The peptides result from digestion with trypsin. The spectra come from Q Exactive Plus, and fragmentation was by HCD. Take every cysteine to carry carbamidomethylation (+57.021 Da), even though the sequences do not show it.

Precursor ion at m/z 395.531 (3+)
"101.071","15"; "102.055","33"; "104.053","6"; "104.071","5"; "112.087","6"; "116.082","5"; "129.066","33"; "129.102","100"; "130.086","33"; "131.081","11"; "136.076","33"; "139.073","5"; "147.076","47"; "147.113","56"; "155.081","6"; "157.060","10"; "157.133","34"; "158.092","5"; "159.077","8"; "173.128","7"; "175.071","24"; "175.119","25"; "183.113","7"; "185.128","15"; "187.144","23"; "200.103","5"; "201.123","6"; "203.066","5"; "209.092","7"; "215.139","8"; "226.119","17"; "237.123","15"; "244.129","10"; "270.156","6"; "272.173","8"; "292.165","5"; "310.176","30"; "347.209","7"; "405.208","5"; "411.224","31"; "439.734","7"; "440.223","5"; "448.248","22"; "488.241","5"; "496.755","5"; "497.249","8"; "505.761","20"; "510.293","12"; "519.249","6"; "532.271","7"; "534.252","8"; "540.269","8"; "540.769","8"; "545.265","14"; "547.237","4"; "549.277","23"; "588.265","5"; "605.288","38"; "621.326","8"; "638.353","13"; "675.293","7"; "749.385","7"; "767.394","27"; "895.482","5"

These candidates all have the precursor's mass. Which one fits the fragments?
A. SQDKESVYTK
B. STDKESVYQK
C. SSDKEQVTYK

(C)
Matched b and y ions per candidate: 6 for A, 2 for B and 13 for C.

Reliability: 99%
Peak identities:
- 101.071: imm Q
- 102.055: imm E
- 129.102: y1-H2O
- 130.086: y1-NH3
- 136.076: imm Y
- 147.076: a2
- 147.113: y1
- 157.060: b2-H2O
- 173.128: int(VT-CO)
- 175.071: b2
- 183.113: int(VT-H2O)
- 201.123: int(VT)
- 203.066: int(SD)
- 244.129: int(DK)
- 292.165: y2-H2O
- 310.176: y2
- 411.224: y3
- 439.734: y7-NH3^2+
- 448.248: y7^2+
- 496.755: y8-H2O^2+
- 497.249: y8-NH3^2+
- 505.761: y8^2+
- 510.293: y4
- 540.269: y9-H2O^2+
- 540.769: y9-NH3^2+
- 547.237: b5
- 549.277: y9^2+
- 621.326: y5-NH3
- 638.353: y5
- 675.293: b6
- 749.385: y6-H2O
- 767.394: y6
- 895.482: y7